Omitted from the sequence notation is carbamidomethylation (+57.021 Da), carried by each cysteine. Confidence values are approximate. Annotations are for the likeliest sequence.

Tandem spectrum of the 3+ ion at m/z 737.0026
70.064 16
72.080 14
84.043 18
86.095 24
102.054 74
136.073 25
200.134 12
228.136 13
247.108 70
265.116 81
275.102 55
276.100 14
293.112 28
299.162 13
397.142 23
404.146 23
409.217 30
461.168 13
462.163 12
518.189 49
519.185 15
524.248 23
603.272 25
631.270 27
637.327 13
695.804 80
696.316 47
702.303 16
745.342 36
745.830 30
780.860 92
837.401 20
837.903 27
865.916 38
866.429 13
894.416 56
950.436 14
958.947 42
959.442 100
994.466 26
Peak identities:
m/z 409.217: y3
m/z 524.248: y4
m/z 637.327: y5
m/z 994.466: y8
m/z 695.804: y12^2+
m/z 745.342: y13^2+
m/z 780.860: y14^2+
m/z 837.401: y15^2+
m/z 865.916: y16^2+
m/z 894.416: y17^2+
m/z 958.947: y18^2+
m/z 293.112: b2
m/z 950.436: y18-NH3^2+
m/z 275.102: b2-H2O
m/z 404.146: b3-H2O
m/z 461.168: b4-H2O
m/z 518.189: b5-H2O
m/z 631.270: b6-H2O
m/z 702.303: b7-H2O
m/z 102.054: a1
m/z 265.116: a2
m/z 228.136: int. GGI
m/z 70.064: imm P
m/z 72.080: imm V
m/z 86.095: imm L/I
m/z 136.073: imm Y
m/z 837.903: y15^2+ isotope
Possible identities:
1. EYEGGIAVGSHDPEMIDYAR 0.99
Elemental formula: C95H141N25O34S
Error: +3.0 ppm
Protein's organism: Haloferax mediterranei
Stretches of unproven order: E1-Y2, G9-D12, P13-M15, Y18-R20

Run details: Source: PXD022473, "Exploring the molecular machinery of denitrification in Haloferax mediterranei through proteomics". The sample material stems from Haloferax mediterranei ATCC 33500. Conditions of this sample: strain: R-4 (ATCC 33500); material: membrane fraction (detergent micelles); genotype: wild type; treatment: anaerobic with 50 mM nitrate (denitrifying); time: 6 days anaerobic incubation; medium: 20% salt water with 0.5% yeast extract; extract: Triton X-100 solubilised membrane proteins; method: reversed-phase peptide LC, positive ESI QTOF, Auto MS/MS. Proteolytic enzyme: trypsin. The spectra were recorded with CID fragmentation.